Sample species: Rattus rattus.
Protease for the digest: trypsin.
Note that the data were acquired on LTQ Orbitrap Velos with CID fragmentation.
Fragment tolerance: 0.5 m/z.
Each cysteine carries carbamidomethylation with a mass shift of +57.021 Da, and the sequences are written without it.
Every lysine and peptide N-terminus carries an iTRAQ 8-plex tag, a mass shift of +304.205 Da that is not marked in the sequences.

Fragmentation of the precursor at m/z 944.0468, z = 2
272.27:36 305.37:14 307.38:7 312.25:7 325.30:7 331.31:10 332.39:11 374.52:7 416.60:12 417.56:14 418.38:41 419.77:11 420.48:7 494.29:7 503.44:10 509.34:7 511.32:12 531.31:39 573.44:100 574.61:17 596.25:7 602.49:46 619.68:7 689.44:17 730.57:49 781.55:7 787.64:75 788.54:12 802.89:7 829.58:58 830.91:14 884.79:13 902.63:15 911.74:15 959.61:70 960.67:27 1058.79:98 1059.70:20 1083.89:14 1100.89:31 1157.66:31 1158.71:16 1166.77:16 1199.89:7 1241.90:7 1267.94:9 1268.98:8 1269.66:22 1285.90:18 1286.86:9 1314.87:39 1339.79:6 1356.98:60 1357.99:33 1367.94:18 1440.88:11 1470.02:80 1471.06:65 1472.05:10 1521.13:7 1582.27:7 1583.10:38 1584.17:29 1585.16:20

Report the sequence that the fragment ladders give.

Precursor record: m/z 944.0468 | charge 2+ | neutral mass 1886.079 Da.

y ladder as read from the C-terminus, with water plus a proton (19.018) as the base:
y2 272.27: +253.25 = a gap that may be P + R (this step gives no order)
y 573.44: +301.17 = a gap that may be D + W (this step gives no order)
y 787.64: +214.20 = a gap that may be D + V, or L/I + T (this step gives no order)
y 902.63: +114.99 = D
y 959.61: +56.98 = G
y 1058.79: +99.18 = V
y 1157.66: +98.87 = V
y 1285.90: +128.24 = Q
y 1356.98: +71.08 = A
y 1470.02: +113.04 = L/I
Taking the last y ion from MH+ leaves 417.07 = L/I with the terminal +304.21

b series, read from the N-terminus, starting from a proton (1.007):
b1 418.38: +417.37 = L/I with the terminal +304.21
b2 531.31: +112.93 = L/I
b3 602.49: +71.18 = A
b4 730.57: +128.08 = Q
b5 829.58: +99.01 = V
b 1100.89: +271.31 = a gap that may be D + R (this step gives no order)
b 1199.89: +99.00 = V
b 1314.87: +114.98 = D

Partial sequence: LLAQVVGDVD<gap 301.17><gap 253.25>. I and L are not distinguished.

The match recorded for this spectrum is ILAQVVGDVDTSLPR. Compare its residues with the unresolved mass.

TSL accounts for the 301.17 gap (calc. 301.164).
PR accounts for the 253.25 gap (calc. 253.154).
Whole peptide: calculated 1886.078 Da, measured 1886.079.

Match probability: 99%
Fragment matches:
| m/z | ion |
|---|---|
| 272.27 | y2 |
| 418.38 | b1 |
| 503.44 | a2 |
| 531.31 | b2 |
| 573.44 | y5 |
| 602.49 | b3 |
| 730.57 | b4 |
| 787.64 | y7 |
| 788.54 | y7 M+1 |
| 829.58 | b5 |
| 902.63 | y8 |
| 911.74 | b6-17 |
| 959.61 | y9 |
| 960.67 | y9 M+1 |
| 1058.79 | y10 |
| 1059.70 | y10 M+1 |
| 1100.89 | b8 |
| 1157.66 | y11 |
| 1158.71 | y11 M+1 |
| 1199.89 | b9 |
| 1285.90 | y12 |
| 1286.86 | y12 M+1 |
| 1314.87 | b10 |
| 1339.79 | y13-17 |
| 1356.98 | y13 |
| 1357.99 | y13 M+1 |
| 1470.02 | y14 |
| 1471.06 | y14 M+1 |